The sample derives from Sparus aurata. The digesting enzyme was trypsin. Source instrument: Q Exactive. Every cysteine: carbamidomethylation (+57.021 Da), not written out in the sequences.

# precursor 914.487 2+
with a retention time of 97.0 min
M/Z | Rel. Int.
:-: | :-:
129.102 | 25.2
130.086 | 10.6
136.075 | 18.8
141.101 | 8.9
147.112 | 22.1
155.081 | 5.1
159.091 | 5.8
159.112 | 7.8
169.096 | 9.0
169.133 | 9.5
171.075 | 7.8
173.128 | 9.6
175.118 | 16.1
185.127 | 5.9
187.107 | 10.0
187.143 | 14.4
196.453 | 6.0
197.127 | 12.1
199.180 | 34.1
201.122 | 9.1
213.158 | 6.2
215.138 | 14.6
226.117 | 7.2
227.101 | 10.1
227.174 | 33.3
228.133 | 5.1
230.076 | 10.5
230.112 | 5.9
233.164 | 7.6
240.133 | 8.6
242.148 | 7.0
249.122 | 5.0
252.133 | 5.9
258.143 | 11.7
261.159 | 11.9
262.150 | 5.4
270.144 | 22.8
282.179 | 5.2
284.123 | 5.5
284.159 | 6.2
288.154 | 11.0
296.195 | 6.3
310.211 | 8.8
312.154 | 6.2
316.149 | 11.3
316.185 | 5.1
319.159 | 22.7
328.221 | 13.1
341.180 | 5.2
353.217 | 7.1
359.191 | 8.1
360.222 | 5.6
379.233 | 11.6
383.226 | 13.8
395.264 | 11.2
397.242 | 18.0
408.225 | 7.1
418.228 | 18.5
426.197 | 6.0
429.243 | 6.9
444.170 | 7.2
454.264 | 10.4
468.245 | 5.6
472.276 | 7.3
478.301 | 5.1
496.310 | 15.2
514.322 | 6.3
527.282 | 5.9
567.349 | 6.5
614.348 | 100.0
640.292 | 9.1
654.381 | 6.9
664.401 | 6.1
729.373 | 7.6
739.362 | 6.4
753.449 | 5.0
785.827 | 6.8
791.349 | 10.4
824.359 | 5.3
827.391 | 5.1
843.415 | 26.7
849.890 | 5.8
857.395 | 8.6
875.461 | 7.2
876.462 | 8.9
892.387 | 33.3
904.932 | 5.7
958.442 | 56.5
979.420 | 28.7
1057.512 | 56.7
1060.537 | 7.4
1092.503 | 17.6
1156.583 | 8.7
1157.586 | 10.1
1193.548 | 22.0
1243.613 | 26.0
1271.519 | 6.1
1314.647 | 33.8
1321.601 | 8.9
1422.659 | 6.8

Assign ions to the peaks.
147.11,y1
319.16,y3
418.23,y4
614.35,y6
729.37,y7
843.42,y8
958.44,y9
1057.51,y10
1156.58,y11
1243.61,y12
1314.65,y13
227.17,b2
328.22,b3
514.32,b5
129.10,y1-H2O
130.09,y1-NH3
310.21,b3-H2O
397.24,b4-H2O
496.31,b5-H2O
567.35,b6-H2O
654.38,b7-H2O
753.45,b8-H2O
199.18,a2
159.11,int(SV-CO)
169.10,int(SV-H2O)
169.13,int(PV-CO)
187.11,int(SV)
187.14,int(IT-CO)
197.13,int(PV)
215.14,int(IT)
230.08,int(N[Deamidated]N)
240.13,int(SVA-H2O)
258.14,int(SVA)
270.14,int(TSV-H2O)
288.15,int(TSV)
296.20,int(PVV)
312.15,int(DPV)
353.22,int(PVVG)
359.19,int(TSVA)
426.20,int(NDPV)
444.17,int(VN[Deamidated]ND)
468.25,int(PVVGD)
1157.59,y11 isotope

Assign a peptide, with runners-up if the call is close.
LITSVASVVN[Deamidated]NDPVVGDK (confidence 95%)

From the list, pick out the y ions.
y1, y3, y4, y6, y7, y8, y9, y10, y11, y12 and y13.

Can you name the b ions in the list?
b2, b3 and b5.

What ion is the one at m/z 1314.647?
The ion observed at m/z 1314.647 is y13. It represents the last 13 residues (ASVVNNDPVVGDK), charge 1+.